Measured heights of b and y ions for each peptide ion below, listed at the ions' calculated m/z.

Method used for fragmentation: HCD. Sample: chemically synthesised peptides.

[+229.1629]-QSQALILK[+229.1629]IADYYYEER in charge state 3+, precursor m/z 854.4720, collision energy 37
175.119   85 [y1]
217.106   1 [y3++]
304.162   62 [y2]
358.229   50 [b1]
433.204   6 [y3]
445.261   22 [b2]
573.319   44 [b3]
596.267   10 [y4]
644.357   72 [b4]
670.937   33 [b8++]
727.479   12 [b9++]
757.441   67 [b5]
759.331   8 [y5]
762.997   9 [b10++]
789.904   5 [y10++]
820.511   68 [b11++]
846.446   10 [y11++]
870.525   41 [b6]
902.043   13 [b12++]
922.394   100 [y6]
959.530   3 [y13++]
983.609   24 [b7]
1037.421   11 [y7]
1102.594   7 [y16++]
1108.458   23 [y8]
1129.627   6 [b15++]
1194.149   6 [b16++]
1221.542   19 [y9]
1578.800   5 [y10]
1804.968   3 [y12]

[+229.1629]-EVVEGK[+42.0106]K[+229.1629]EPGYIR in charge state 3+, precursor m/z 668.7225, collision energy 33
175.119   36 [y1]
288.203   3 [y2]
359.213   19 [b1]
451.266   1 [y3]
458.281   13 [b2]
546.324   5 [y7++]
557.350   10 [b3]
605.341   57 [y5]
631.377   2 [y8++]
635.892   20 [b7++]
659.888   39 [y9++]
686.392   32 [b4]
700.414   100 [b8++]
724.409   9 [y10++]
734.383   4 [y6]
743.414   2 [b5]
773.943   9 [y11++]
777.451   13 [b10++]
823.477   12 [y12++]
858.982   22 [b11++]
913.519   2 [b6]
915.524   17 [b12++]
1091.641   1 [y7]

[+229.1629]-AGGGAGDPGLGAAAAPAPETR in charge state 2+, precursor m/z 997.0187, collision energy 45
175.119   35 [y1]
276.167   47 [y2]
301.207   29 [b1]
358.229   17 [b2]
415.250   15 [b3]
472.272   27 [b4]
502.262   19 [y4]
543.309   15 [b5]
573.299   4 [y5]
591.317   4 [y13++]
600.330   15 [b6]
670.352   20 [y6]
697.357   3 [y15++]
715.357   100 [b7]
741.389   9 [y7]
812.426   7 [y8]
869.431   23 [b9]
883.463   5 [y9]
954.500   6 [y10]
982.516   3 [b10]
1011.522   6 [y11]
1039.537   5 [b11]
1110.574   3 [b12]
1124.606   2 [y12]
1181.611   4 [b13]
1278.680   35 [y14]

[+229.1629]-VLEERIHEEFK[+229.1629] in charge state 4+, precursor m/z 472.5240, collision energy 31
262.176   14 [y2++]
329.239   10 [b1]
369.556   16 [b7+++]
376.276   77 [y1]
396.563   1 [y7+++]
412.570   30 [b8+++]
428.758   24 [b5++]
439.577   23 [y8+++]
442.323   9 [b2]
455.584   43 [b9+++]
459.748   2 [y5++]
485.300   18 [b6++]
504.607   4 [b10+++]
523.344   74 [y2]
553.830   100 [b7++]
571.365   25 [b3]
618.351   27 [b8++]
652.387   24 [y3]
658.862   2 [y8++]
682.872   26 [b9++]
700.408   2 [b4]
723.383   2 [y9++]
779.925   3 [y10++]
781.429   5 [y4]

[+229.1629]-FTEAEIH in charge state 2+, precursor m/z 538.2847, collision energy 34
156.077   100 [y1]
269.161   19 [y2]
377.239   5 [b1]
469.241   2 [y4]
478.286   2 [b2]
607.329   14 [b3]
678.366   18 [b4]
807.409   91 [b5]
920.493   28 [b6]

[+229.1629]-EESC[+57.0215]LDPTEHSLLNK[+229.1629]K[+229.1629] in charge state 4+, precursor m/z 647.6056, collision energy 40
359.213   12 [b1]
367.270   5 [y2++]
376.276   19 [y1]
424.292   15 [y3++]
433.283   11 [y7+++]
476.298   1 [y8+++]
480.834   26 [y4++]
488.255   23 [b2]
509.980   3 [y9+++]
537.376   32 [y5++]
542.331   11 [y10+++]
575.287   26 [b3]
580.892   84 [y6++]
649.421   34 [y7++]
713.943   14 [y8++]
735.318   45 [b4]
757.835   2 [b11++]
764.467   10 [y9++]
812.993   14 [y10++]
847.577   10 [y3]
848.402   13 [b5]
870.506   2 [y11++]
960.661   7 [y4]
963.429   100 [b6]
1073.745   4 [y5]
1160.777   6 [y6]
1161.530   2 [b8]
1290.572   4 [b9]

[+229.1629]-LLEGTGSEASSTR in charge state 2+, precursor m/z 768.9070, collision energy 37
175.119   44 [y1]
276.167   10 [y2]
343.254   100 [b1]
363.199   4 [y3]
450.231   8 [y4]
456.338   43 [b2]
521.268   50 [y5]
585.381   47 [b3]
642.402   15 [b4]
650.310   5 [y6]
737.342   5 [y7]
743.450   17 [b5]
794.364   16 [y8]
800.472   19 [b6]
887.504   21 [b7]
895.412   11 [y9]
952.433   70 [y10]
1016.546   32 [b8]
1081.476   44 [y11]
1087.583   16 [b9]
1174.615   10 [b10]
1194.560   73 [y12]
1261.647   4 [b11]

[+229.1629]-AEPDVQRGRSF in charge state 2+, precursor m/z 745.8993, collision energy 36
301.207   29 [b1]
425.238   18 [y7++]
430.250   82 [b2]
466.241   18 [y4]
513.282   7 [b7++]
527.303   4 [b3]
531.278   46 [y9++]
619.844   39 [b9++]
622.342   7 [y5]
642.330   100 [b4]
663.360   18 [b10++]
741.398   14 [b5]
849.469   71 [y7]
869.457   14 [b6]
1025.558   7 [b7]
1061.549   50 [y9]
1082.579   7 [b8]
1190.591   4 [y10]

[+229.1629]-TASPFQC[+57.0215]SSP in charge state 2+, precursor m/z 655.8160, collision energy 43
116.071   38 [y1]
203.103   12 [y2]
331.218   13 [b1]
402.255   25 [b2]
489.287   100 [b3]
586.340   2 [b4]
733.408   36 [b5]
861.467   11 [b6]
1021.497   1 [b7]

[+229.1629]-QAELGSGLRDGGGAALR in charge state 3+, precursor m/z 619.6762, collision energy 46
175.119   100 [y1]
288.203   7 [y2]
358.229   39 [b1]
359.240   8 [y3]
429.266   31 [b2]
430.277   7 [y4]
436.738   1 [y9++]
487.299   5 [y5]
521.791   3 [y11++]
544.320   6 [y6]
558.308   56 [b3]
565.307   1 [y12++]
571.330   3 [b9++]
593.818   3 [y13++]
601.342   59 [y7]
628.843   5 [b10++]
650.360   6 [y14++]
657.354   1 [b11++]
671.393   13 [b4]
685.865   1 [b12++]
714.376   15 [b13++]
714.881   8 [y15++]
716.369   21 [y8]
728.414   12 [b5]
749.894   10 [b14++]
750.400   10 [y16++]
785.413   4 [b15++]
815.446   7 [b6]
841.955   2 [b16++]
872.470   11 [y9]
985.554   4 [y10]
1313.701   2 [b11]
1498.781   2 [b14]
1499.792   1 [y16]

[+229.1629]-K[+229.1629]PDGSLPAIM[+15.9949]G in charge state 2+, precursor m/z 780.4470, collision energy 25
223.075   20 [y2]
336.159   15 [y3]
472.284   2 [b5++]
504.249   56 [y5]
528.826   21 [b6++]
577.353   8 [b7++]
587.428   15 [b1]
612.871   57 [b8++]
617.333   3 [y6]
669.413   100 [b9++]
742.931   56 [b10++]
761.386   6 [y8]
799.508   21 [b3]
943.561   5 [b5]
973.466   5 [y10]
1056.645   46 [b6]
1224.735   7 [b8]
1337.819   10 [b9]

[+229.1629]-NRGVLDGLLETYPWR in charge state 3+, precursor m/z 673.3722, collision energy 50
175.119   100 [y1]
229.629   2 [y3++]
250.661   17 [b2++]
279.172   13 [b3++]
328.706   7 [b4++]
344.213   14 [b1]
361.198   8 [y2]
385.248   5 [b5++]
442.761   71 [b6++]
458.251   20 [y3]
471.272   39 [b7++]
500.314   6 [b2]
527.814   21 [b8++]
557.336   4 [b3]
584.356   11 [b9++]
621.314   13 [y4]
648.877   4 [b10++]
656.404   8 [b4]
722.362   14 [y5]
769.488   8 [b5]
851.405   9 [y6]
884.515   35 [b6]
941.537   22 [b7]
964.489   6 [y7]
1054.621   9 [b8]
1134.594   5 [y9]
1167.705   3 [b9]

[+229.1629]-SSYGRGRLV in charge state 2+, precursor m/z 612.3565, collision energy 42
118.086   4 [y1]
231.170   21 [y2]
317.202   32 [b1]
387.271   15 [y3]
390.714   19 [b5++]
404.234   29 [b2]
419.224   7 [b6++]
444.293   40 [y4]
497.275   100 [b7++]
553.817   53 [b8++]
567.298   28 [b3]
600.394   7 [y5]
624.319   28 [b4]
657.415   11 [y6]
780.420   12 [b5]
837.442   21 [b6]
907.511   15 [y8]